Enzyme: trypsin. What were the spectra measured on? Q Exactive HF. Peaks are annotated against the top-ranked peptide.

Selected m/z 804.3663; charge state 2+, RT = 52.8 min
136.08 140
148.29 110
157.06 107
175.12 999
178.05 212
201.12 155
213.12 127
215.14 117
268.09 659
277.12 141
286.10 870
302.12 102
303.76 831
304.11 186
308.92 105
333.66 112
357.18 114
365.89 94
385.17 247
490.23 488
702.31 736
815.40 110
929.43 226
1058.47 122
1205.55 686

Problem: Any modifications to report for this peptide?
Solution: Negative.

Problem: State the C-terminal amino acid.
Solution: That is arginine (R).

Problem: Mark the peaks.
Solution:
y1 +R 175.12
y4 +EAD 490.23
y6 +PD 702.31
y7 +L 815.40
y8 +N 929.43
y9 +E 1058.47
y10 +F 1205.55
b3 +DST 304.11
b3-H2O 286.10
b4-H2O 385.17
internal-TV 201.12
internal-FE 277.12
internal-ENL 357.18

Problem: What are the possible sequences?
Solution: DSTVFENLPDEADR (99%)